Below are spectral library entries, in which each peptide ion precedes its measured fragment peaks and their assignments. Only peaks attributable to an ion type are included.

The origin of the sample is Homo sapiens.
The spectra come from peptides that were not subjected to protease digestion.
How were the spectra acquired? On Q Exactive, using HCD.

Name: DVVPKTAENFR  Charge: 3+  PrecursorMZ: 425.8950
<pre>
(187.108) 100 a2;
(737.357) 66 y6;
(481.756) 49 y8^2;
(215.103) 34 b2;
(226.155) 25 int(PK);
(865.452) 20 y7;
(636.310) 16 y5;
(472.751) 15 y8-H2O^2;
(433.230) 13 y7^2;
(531.290) 12 y9^2;
(719.347) 8 y6-H2O;
(962.506) 6 y8;
(436.230) 6 y3;
(169.133) 5 int(VP-CO);
(197.129) 5 int(VP);
(565.270) 5 y4;
(175.119) 5 y1;
(173.092) 3 int(TA);
(424.225) 2 y7-H2O^2
</pre>
Reliability: secure, 99%

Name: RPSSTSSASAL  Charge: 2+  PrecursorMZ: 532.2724
<pre>
(843.395) 100 b9-H2O;
(861.405) 90 b9;
(422.201) 78 b9-H2O^2;
(132.102) 67 y1;
(932.442) 66 b10;
(774.373) 60 b8;
(203.139) 56 y2;
(159.076) 35 int(SA);
(703.336) 34 b7;
(904.448) 27 a10;
(378.685) 26 b8-H2O^2;
(616.304) 26 b6;
(746.378) 21 a8;
(833.410) 20 a9;
(685.326) 19 b7-H2O;
(343.166) 16 b7-H2O^2;
(431.207) 16 b9^2;
(131.081) 14 int(SA-CO);
(457.720) 12 b10-H2O^2;
(387.690) 11 b8^2;
(141.066) 9 int(SA-H2O);
(598.294) 8 b6-H2O;
(352.172) 8 b7^2;
(529.272) 7 b5;
(290.172) 7 y3;
(756.364) 5 b8-H2O;
(254.161) 5 b2;
(675.343) 4 a7;
(299.651) 4 b6-H2O^2;
(914.434) 4 b10-H2O;
(523.269) 3 precursor-H2O^2;
(466.725) 3 b10^2
</pre>
Reliability: secure, 99%

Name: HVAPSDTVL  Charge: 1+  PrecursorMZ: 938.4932
<pre>
(631.329) 100 y6;
(702.366) 93 y7;
(308.171) 62 b3;
(237.134) 48 b2;
(807.399) 48 b8;
(500.234) 36 int(PSDTV);
(607.283) 31 b6;
(110.071) 29 imm(H);
(209.140) 26 a2;
(708.330) 25 b7;
(920.482) 22 precursor-H2O;
(789.389) 21 b8-H2O;
(300.119) 20 int(PSD);
(401.166) 19 int(PSDT);
(371.156) 12 int(APSD);
(779.404) 12 a8;
(690.319) 11 b7-H2O;
(613.319) 10 y6-H2O;
(684.355) 9 y7-H2O;
(492.256) 5 b5;
(680.336) 5 a7;
(282.108) 4 int(PSD-H2O);
(169.097) 4 int(AP);
(589.276) 3 b6-H2O;
(298.140) 3 int(DTV-H2O);
(801.435) 3 y8;
(141.102) 2 int(AP-CO);
(256.129) 2 int(APS);
(185.092) 2 int(PS);
(403.182) 2 int(SDTV);
(231.170) 2 y2;
(316.150) 2 int(DTV);
(201.123) 2 int(TV);
(474.249) 2 b5-H2O
</pre>
Reliability: secure, 99%